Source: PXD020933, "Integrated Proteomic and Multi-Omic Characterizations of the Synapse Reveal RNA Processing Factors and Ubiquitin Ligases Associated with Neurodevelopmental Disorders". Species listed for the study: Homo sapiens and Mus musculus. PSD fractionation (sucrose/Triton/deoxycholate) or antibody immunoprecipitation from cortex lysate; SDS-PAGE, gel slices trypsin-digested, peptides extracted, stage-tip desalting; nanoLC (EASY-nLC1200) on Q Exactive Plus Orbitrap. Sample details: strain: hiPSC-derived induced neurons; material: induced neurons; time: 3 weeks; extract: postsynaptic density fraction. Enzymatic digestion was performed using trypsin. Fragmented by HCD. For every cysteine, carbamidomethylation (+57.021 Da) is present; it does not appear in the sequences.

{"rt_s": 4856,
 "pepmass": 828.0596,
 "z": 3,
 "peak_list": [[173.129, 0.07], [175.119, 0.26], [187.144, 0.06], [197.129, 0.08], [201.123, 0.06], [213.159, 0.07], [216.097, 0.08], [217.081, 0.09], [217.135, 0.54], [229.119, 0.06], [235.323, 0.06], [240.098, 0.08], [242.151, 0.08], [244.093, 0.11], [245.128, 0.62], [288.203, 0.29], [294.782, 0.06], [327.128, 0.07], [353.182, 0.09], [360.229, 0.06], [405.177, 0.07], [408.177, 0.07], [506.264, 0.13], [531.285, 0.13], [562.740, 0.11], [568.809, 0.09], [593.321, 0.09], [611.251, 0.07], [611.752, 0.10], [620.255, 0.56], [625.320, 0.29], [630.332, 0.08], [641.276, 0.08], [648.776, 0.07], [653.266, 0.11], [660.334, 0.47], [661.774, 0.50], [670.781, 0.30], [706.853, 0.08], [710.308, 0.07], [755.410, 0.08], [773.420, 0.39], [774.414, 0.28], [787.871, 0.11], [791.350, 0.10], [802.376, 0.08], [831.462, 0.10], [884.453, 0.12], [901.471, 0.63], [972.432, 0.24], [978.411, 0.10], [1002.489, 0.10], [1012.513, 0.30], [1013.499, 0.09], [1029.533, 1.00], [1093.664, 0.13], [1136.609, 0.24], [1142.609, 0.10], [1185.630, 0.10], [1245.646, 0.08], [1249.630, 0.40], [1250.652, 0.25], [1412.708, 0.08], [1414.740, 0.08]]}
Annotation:
- 175.12: y1
- 288.20: y2
- 531.29: y4
- 660.33: y5
- 773.42: y6
- 901.47: y7
- 1029.53: y8
- 1142.61: y9
- 562.74: b9 2+
- 620.26: b10 2+
- 670.78: b11 2+
- 791.35: b13 2+
- 755.41: y6-H2O
- 884.45: y7-NH3
- 1012.51: y8-NH3
- 506.26: y8-H2O 2+
- 641.28: b5-H2O
- 408.18: b7-H2O 2+
- 978.41: b8-H2O
- 611.25: b10-H2O 2+
- 611.75: b10-NH3 2+
- 661.77: b11-H2O 2+
- 173.13: internal-LS-CO
- 201.12: internal-LS
- 216.10: internal-QD-CO
- 217.08: internal-DT
- 229.12: internal-DL
- 242.15: internal-IQ
- 244.09: internal-QD
Plausible peptides:
1. [Acetyl]-HNHDLSSYQDTIQQLENELR - 0.35
2. anything else - 0.65